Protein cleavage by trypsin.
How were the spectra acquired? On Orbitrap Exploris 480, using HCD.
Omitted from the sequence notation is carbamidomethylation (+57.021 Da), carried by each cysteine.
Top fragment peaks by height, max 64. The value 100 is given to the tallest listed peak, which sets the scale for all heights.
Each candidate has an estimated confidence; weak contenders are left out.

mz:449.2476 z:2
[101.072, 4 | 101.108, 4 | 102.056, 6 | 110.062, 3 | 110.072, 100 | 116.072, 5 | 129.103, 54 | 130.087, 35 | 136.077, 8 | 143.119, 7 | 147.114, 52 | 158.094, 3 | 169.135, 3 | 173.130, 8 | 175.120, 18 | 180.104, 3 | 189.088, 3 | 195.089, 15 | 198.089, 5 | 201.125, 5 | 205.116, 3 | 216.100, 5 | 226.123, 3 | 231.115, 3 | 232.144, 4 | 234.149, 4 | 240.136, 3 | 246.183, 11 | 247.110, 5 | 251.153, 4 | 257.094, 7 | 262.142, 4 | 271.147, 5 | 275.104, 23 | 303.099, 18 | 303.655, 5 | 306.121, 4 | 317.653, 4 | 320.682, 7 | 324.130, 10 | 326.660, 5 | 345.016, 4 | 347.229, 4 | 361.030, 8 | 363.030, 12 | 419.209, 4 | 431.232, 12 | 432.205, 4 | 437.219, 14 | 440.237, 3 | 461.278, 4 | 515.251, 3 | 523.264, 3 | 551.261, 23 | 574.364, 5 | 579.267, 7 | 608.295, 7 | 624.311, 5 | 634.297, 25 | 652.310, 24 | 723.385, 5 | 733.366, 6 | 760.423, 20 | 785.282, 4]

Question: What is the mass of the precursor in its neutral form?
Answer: The neutral mass is 896.481 Da, from (m/z − 1.00728) × 2.

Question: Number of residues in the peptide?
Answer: Its length is 8 residues.

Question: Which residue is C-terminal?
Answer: The residue is lysine (K).

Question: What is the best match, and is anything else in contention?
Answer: HGEINTVK (confidence 99%)

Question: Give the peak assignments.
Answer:
147.114 → y1
246.183 → y2
347.229 → y3
461.278 → y4
574.364 → y5
760.423 → y7
195.089 → b2
324.130 → b3
437.219 → b4
551.261 → b5
652.310 → b6
326.660 → b6++
129.103 → y1-H2O
130.087 → y1-NH3
306.121 → b3-H2O
419.209 → b4-H2O
634.297 → b6-H2O
317.653 → b6-H2O++
733.366 → b7-H2O
523.264 → a5
624.311 → a6
440.237 → p-H2O++
173.130 → TV-CO internal
198.089 → NT-H2O internal
201.125 → TV internal
216.100 → NT internal
101.108 → Imm-K
102.056 → Imm-E
110.072 → Imm-H

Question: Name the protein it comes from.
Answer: RRM domain-containing protein (A0A8R1WIA4), residues 114 to 121; the same sequence is also encoded elsewhere (other genes: 2).

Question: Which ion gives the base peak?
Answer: m/z 110.072 is assigned as Imm-H, that is, the immonium ion of histidine.